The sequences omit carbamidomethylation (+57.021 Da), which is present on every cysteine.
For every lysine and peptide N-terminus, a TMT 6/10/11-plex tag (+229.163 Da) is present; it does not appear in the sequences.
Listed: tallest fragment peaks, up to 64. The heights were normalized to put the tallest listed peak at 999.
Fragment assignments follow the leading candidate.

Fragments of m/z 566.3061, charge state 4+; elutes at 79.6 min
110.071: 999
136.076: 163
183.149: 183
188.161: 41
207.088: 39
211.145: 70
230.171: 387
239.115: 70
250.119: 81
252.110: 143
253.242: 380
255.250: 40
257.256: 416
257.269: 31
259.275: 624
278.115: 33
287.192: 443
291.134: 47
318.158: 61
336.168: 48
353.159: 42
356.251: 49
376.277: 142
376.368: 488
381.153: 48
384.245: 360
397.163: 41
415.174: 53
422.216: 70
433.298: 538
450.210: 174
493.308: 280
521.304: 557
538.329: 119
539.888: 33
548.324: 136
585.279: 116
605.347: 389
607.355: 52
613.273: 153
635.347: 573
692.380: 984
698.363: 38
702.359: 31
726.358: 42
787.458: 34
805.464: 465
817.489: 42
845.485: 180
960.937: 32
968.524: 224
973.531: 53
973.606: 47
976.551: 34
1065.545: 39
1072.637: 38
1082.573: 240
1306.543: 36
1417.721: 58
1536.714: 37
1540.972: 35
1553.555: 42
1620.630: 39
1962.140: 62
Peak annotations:
110.071  imm(H)
692.380  y5
635.347  b4
521.304  b3
433.298  y2
805.464  y6
287.192  b1
605.347  y4
230.171  whole tag
384.245  b2
493.308  a3
1082.573  y8
968.524  y7
183.149  int PI-CO
845.485  b6
450.210  int PTHN
136.076  imm(Y)
613.273  int PTHNY
252.110  int HN
376.277  y1
548.324  y3
250.119  int NY-CO
239.115  int TH
211.145  int PI
318.158  int PTH-H2O
1417.721  y11
415.174  int HNY
607.355  a4
356.251  a2
336.168  int PTH
353.159  int THN
817.489  a6
726.358  int PTHNYL
1065.545  y8-NH3
787.458  y6-H2O
278.115  int NY
Candidate: GPHNPIPTHNYLSGDGK
Chance of being right: 99%
Mods: only the fixed ones
Chemical formula: C95[13C]8H158N26[15N]2O29
Theoretical neutral mass: 2261.1959 Da
Intensity explained: 74%
Bond coverage: 13 of 16
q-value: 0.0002
Protein: Uncharacterized protein (MGAL_10B070356, A0A8B6F9E0)
Position in protein: 46-62
Species: Mytilus galloprovincialis
Order not fixed by the main ion series: P5-I6, P7-H9

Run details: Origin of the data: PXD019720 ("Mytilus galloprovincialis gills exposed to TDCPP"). Sampled organism(s): Mytilus galloprovincialis. Sample conditions: run type: fraction series; material: gills; mixed conditions: control, solvent control (acetone) and TDCPP 10 µg/L at 7 and 28 days; extract: high pH reversed-phase peptide fraction; fraction: fraction 7. The sample was digested using trypsin. For these measurements the instrument was LTQ Orbitrap Elite.